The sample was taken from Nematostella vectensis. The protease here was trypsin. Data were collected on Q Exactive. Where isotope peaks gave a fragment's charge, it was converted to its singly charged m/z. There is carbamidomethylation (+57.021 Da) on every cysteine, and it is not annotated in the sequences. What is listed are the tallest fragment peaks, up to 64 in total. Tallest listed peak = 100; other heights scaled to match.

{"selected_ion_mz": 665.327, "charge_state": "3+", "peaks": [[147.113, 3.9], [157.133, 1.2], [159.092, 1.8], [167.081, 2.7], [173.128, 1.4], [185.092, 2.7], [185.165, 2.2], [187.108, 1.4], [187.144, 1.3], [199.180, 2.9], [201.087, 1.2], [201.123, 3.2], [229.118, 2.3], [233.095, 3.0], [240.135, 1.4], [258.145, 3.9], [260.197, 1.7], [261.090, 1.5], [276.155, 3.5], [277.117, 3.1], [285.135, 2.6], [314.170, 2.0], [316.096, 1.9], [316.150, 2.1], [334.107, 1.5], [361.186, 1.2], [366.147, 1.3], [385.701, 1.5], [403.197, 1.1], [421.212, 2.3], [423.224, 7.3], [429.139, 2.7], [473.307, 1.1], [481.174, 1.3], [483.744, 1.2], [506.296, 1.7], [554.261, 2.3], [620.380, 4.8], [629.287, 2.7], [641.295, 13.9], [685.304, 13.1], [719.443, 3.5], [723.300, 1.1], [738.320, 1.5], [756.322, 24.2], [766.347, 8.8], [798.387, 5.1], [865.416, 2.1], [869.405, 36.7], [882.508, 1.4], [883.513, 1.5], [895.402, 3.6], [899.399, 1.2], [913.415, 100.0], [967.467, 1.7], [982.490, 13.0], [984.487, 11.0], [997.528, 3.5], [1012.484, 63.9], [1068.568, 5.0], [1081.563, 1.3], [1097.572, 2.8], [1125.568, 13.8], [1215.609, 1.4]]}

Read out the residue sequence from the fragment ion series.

From precursor m/z 665.327 and charge 3+, the neutral mass comes to 1992.959 Da.

Starting from water plus a proton (19.018), the y series reads from the C-terminus:
y1 147.113: +128.095 = K
y2 276.155: +129.042 = E
y3 423.224: +147.069 = F
y4 554.261: +131.037 = M
y5 641.295: +87.034 = S
y6 756.322: +115.027 = D
y7 869.405: +113.083 = L/I
y8 982.490: +113.085 = L/I
y9 1081.563: +99.073 = V
The whole peptide (MH+) lies 912.40 above the last y ion, matching a gap that this step does not resolve

Reading the b ions from the N-terminus, with a proton (1.007) as the start:
b2 285.135: +284.128 = perhaps F + H (order unknown)
b? 685.304: +400.169 = a gap that this step does not resolve
b? 798.387: +113.083 = L/I
b? 913.415: +115.028 = D
b? 1012.484: +99.069 = V
b? 1125.568: +113.084 = L/I

Sequence with mass gaps: [284.128][400.169]LDVLLDSMFEK. Any L could be I.

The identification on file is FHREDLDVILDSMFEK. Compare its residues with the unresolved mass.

284.128: FH, 284.127 by calculation
400.169: RED, 400.171 by calculation
Peptide mass: 1992.962 Da (calculated).

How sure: 99%
Peak assignments:
147.113,y1
276.155,y2
423.224,y3
554.261,y4
641.295,y5
756.322,y6
869.405,y7
982.490,y8
1081.563,y9
285.135,b2
685.304,b5
798.387,b6
913.415,b7
1012.484,b8
1125.568,b9
258.145,y2-H2O
895.402,b7-H2O
984.487,a8
1097.572,a9
201.123,int. DL-CO
229.118,int. DL
277.117,int. FE
316.096,int. DSM-H2O
316.150,int. LDS
334.107,int. DSM
366.147,int. SMF
481.174,int. DSMF